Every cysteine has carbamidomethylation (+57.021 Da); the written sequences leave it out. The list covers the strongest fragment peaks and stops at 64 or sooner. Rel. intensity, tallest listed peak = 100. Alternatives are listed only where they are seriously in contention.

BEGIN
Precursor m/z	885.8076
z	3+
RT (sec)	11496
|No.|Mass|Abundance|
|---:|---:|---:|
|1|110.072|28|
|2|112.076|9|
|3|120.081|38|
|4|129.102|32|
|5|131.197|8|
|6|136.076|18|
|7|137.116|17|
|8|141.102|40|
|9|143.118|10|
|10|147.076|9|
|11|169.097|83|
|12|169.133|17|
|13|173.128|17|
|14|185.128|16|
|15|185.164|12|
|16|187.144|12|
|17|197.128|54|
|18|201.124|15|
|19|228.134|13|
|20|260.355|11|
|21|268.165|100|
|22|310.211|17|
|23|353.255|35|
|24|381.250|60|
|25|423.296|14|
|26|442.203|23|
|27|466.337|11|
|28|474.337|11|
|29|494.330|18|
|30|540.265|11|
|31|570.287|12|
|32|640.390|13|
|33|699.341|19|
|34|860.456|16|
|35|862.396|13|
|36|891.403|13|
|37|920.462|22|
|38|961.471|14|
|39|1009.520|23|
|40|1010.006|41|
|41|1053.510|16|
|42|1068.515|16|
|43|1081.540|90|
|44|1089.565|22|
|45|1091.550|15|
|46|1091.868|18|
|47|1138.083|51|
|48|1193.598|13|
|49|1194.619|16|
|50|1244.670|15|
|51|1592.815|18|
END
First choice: APVILGSPDDVLEFLKVYEKHSAQ
Estimated confidence: good
Close rivals: none close
PTMs: none
Formula: C122H191N29O37
Theoretical neutral mass: 2654.3956 Da
Precursor error: +2.0 ppm
Bond coverage: 11 of 23
Residues whose order the peaks leave open: A1-P2, G6-S7, P8-L15, E19-K20, H21-A23
What each peak is: {"imm H": 110.072, "imm F": 120.081, "imm Y": 136.076, "a(2)": 141.102, "y(1)": 147.076, "b(2)": 169.097, "int. PV-CO": 169.133, "int. PV": 197.128, "b(3)": 268.165, "int. PVI": 310.211, "a(4)": 353.255, "b(4)": 381.250, "int. PVIL": 423.296, "y(4)": 442.203, "a(5)": 466.337, "b(5)": 494.330, "int. PDDVL": 540.265, "y(6)": 699.341, "y(7)": 862.396, "y(8)": 961.471, "y(17) 2+": 1009.520, "y(19) 2+": 1081.540, "y(9)": 1089.565, "y(20) 2+": 1138.083, "y(21) 2+": 1194.619}

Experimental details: The specimen is from Homo sapiens. Peptide fragmentation: HCD.